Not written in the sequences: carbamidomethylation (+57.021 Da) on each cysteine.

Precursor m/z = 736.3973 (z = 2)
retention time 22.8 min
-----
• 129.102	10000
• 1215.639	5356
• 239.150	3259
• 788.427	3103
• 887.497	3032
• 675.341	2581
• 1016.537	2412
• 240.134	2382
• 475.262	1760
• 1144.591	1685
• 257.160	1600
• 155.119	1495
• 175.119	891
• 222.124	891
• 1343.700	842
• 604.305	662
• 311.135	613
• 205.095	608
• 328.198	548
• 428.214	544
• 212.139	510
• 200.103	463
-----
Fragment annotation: 175.119 y1; 475.262 y4; 604.305 y5; 675.341 y6; 788.427 y7; 887.497 y8; 1016.537 y9; 1144.591 y10; 1215.639 y11; 1343.700 y12; 257.160 b2; 328.198 b3; 239.150 b2-H2O; 240.134 b2-NH3; 200.103 internal QA; 428.214 internal AQEV
Peptide candidates:
* KQAQEVIAEQATR - likely, 75%
* KQAQEVLAEQATR - long shot, 20%
I/L variants: identical fragment masses.

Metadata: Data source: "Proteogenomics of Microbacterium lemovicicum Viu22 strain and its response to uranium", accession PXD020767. Sample organism: Microbacterium sp. LEw-1055. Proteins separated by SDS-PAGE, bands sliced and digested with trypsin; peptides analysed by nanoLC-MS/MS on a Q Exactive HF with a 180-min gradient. Sample details: strain: Viu22. Proteins were cut into peptides with trypsin. Instrument = Q Exactive HF.